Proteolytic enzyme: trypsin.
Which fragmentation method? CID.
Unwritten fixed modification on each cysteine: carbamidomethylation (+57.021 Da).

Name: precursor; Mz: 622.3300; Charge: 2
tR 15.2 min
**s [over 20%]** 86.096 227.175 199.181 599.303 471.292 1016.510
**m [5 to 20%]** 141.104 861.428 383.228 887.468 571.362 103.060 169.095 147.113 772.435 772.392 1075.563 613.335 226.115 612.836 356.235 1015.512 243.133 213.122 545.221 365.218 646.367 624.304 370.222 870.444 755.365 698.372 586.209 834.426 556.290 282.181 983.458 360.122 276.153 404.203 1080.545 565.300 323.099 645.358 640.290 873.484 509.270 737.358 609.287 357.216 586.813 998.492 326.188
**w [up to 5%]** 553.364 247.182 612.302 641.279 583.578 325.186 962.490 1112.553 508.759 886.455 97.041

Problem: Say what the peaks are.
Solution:
ion	m/z
y1 +K	147.113
y2 +E	276.153
y5 +PPE	599.303
y6 +V	698.372
y7 +Y	861.428
y8 +T	962.490
y9 +I	1075.563
y10^2 +P	586.813
b2 +AP	169.095
b3 +I	282.181
b4 +T	383.228
b6 +YV	645.358
b4-H2O	365.218
a2	141.104
precursor-H2O^2	613.335
imm. L/I	86.096

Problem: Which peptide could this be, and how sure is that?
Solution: APITYVPPEEK
Estimated probability: 99%

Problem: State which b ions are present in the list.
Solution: b2, b3, b4 and b6.

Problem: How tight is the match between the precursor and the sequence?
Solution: By calculation the m/z is 622.3321, which means an error of -3.3 ppm.

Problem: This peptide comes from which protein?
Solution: Stabilizer of axonemal microtubules 1 (SAXO1, A0A5F5PLW0), residues 293 to 303.